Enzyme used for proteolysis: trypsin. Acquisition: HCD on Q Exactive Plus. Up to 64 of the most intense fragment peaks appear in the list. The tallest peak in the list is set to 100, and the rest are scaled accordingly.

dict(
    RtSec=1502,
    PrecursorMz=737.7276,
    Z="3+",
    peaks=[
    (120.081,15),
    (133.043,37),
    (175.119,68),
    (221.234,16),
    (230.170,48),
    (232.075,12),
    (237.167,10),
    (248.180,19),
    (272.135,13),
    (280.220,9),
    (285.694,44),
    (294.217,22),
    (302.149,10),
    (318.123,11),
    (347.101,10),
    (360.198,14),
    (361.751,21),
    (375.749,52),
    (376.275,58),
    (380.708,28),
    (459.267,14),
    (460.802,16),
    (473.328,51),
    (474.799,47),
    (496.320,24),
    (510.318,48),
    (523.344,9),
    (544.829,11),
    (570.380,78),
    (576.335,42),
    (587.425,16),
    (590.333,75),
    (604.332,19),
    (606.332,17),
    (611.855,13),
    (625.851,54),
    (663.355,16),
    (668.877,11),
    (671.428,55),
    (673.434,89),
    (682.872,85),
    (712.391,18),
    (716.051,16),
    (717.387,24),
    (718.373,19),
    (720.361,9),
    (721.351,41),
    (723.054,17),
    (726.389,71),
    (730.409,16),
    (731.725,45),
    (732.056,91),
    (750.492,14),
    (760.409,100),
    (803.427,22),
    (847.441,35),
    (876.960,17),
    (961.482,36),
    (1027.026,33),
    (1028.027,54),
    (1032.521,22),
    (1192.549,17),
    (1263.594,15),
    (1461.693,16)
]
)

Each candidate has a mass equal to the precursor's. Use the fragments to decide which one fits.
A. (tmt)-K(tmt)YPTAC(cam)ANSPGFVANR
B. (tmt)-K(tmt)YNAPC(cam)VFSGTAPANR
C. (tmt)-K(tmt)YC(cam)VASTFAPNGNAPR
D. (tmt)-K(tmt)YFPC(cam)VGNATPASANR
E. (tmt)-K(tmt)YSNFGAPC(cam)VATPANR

Candidate A, (tmt)-K(tmt)YPTAC(cam)ANSPGFVANR. Matched b and y ions stand at 25 for A, 7 for B, 6 for C, 7 for D and 7 for E.

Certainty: 0.99
Peaks accounted for: immonium F = 120.081 | immonium C(cam) = 133.043 | y1 = 175.119 | intact tag = 230.170 | internal AC(cam) = 232.075 | y2-17 = 272.135 | b1^2 = 294.217 | internal PGF = 302.149 | y3 = 360.198 | b2^2 = 375.749 | y7^2 = 380.708 | y4 = 459.267 | b4^2 = 474.799 | b5^2 = 510.318 | b1 = 587.425 | b6^2 = 590.333 | y5 = 606.332 | b7^2 = 625.851 | y6 = 663.355 | b8^2 = 682.872 | b9-18^2 = 717.387 | b9^2 = 726.389 | parent-18^3 = 731.725 | parent-17^3 = 732.056 | b2 = 750.492 | y7 = 760.409 | b11^2 = 803.427 | y8 = 847.441 | b12^2 = 876.960 | y9 = 961.482 | y10 = 1032.521 | y11 = 1192.549 | y12 = 1263.594 | y14 = 1461.693
Likely also present: (tmt)-M(ox)QVNTM(ox)DC(cam)QGC(cam)GNC(cam)ADIC(cam)PPK(tmt), 4+, precursor 737.32. Ions: y1 = 376.275 | y2 = 473.328 | y3 = 570.380 | b3 = 604.332 | b4 = 718.373 | y4 = 730.409